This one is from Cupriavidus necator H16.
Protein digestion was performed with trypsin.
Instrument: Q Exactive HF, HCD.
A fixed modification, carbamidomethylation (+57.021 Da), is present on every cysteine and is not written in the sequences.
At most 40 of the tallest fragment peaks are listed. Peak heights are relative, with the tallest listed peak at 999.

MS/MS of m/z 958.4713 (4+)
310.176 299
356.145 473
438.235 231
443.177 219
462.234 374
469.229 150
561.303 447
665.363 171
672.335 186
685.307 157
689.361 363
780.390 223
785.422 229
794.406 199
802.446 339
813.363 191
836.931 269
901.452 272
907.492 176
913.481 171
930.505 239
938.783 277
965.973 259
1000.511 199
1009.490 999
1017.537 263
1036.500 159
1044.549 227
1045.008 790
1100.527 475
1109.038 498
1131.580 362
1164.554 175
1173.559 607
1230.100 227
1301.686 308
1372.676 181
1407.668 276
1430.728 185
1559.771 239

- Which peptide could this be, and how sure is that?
  VTFNVQIQSPEELEQASEEIEEGLSHLENIQYK
Reliability: very strong, 99%
Next best: none close

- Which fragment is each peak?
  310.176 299 y2+
356.145 473 internal PEE
438.235 231 y3+
443.177 219 internal SPEE
462.234 374 b4+
469.229 150 internal PEEL
561.303 447 b5+
665.363 171 y5+
672.335 186 b6-NH3+
685.307 157 ?
689.361 363 b6+
780.390 223 y13++
785.422 229 b7-NH3+
794.406 199 y6+
802.446 339 b7+
813.363 191 ?
836.931 269 y14++
901.452 272 y15++
907.492 176 y7+
913.481 171 b8-NH3+
930.505 239 b8+
938.783 277 y24+++
965.973 259 y16++
1000.511 199 b9-NH3+
1009.490 999 y17++
1017.537 263 b9+
1036.500 159 y18-NH3++
1044.549 227 y8+
1045.008 790 y18++
1100.527 475 y19-NH3++
1109.038 498 y19++
1131.580 362 y9+
1164.554 175 y20-H2O++
1173.559 607 y20++
1230.100 227 y21++
1301.686 308 y11+
1372.676 181 b12+
1407.668 276 y24++
1430.728 185 y12+
1559.771 239 y13+

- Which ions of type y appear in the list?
  y2, y3, y5, y6, y7, y8, y9, y11, y12, y13, y14, y15, y16, y17, y18, y19, y20, y21 and y24.

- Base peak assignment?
  The peak at m/z 1009.490 comes from y17++, that is, the last 17 residues (SEEIEEGLSHLENIQYK), charge 2+.

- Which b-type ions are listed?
  b4, b5, b6, b7, b8, b9 and b12.